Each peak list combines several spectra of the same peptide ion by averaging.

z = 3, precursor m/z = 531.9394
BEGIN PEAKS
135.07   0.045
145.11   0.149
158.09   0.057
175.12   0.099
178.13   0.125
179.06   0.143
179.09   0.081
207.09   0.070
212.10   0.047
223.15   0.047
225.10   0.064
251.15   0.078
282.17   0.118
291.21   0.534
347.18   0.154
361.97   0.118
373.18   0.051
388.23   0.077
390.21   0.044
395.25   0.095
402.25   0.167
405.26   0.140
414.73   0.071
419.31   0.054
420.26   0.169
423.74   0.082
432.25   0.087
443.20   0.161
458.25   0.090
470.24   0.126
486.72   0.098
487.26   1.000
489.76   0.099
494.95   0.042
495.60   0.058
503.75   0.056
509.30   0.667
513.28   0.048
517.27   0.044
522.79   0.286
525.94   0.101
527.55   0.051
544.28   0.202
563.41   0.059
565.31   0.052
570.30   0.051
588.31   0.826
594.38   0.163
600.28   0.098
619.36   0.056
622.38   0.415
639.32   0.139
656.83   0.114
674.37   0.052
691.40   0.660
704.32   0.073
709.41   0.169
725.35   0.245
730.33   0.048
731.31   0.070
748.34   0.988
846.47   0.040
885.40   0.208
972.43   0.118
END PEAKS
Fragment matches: [(175.12, "y1 +R"), (390.21, "y3 +NT"), (487.26, "y4 +P"), (588.31, "y5 +T"), (748.34, "y6 +C[Carbamidomethyl]"), (885.40, "y7 +H"), (443.20, "y7^2"), (972.43, "y8 +S"), (486.72, "y8^2"), (600.28, "y10^2 +NI"), (656.83, "y11^2 +I"), (282.17, "b1 +[iTRAQ4plex]-H"), (395.25, "b2 +I"), (509.30, "b3 +N"), (622.38, "b4 +I"), (709.41, "b5 +S"), (846.47, "b6 +H"), (423.74, "b6^2"), (503.75, "b7^2 +C[Carbamidomethyl]"), (158.09, "y1-NH3"), (373.18, "y3-NH3"), (470.24, "y4-NH3"), (570.30, "y5-H2O"), (730.33, "y6-H2O"), (731.31, "y6-NH3"), (691.40, "b5-H2O"), (414.73, "b6-H2O^2"), (594.38, "a4"), (525.94, "precursor-H2O^3"), (207.09, "int. SH-H2O"), (212.10, "int. PN"), (225.10, "int. SH"), (145.11, "whole tag")]
Shortlist:
1. [iTRAQ4plex]-HINISHC[Carbamidomethyl]TPNTR | very high, 99%
Mods: an iTRAQ 4-plex tag on the N-terminus and carbamidomethylation on C7
Molecular formula: C63[13C]3H108N23[15N]O20S
Order taken from the database: N10-T11

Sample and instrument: This sample is of Plasmodium falciparum origin. Fragmented by HCD.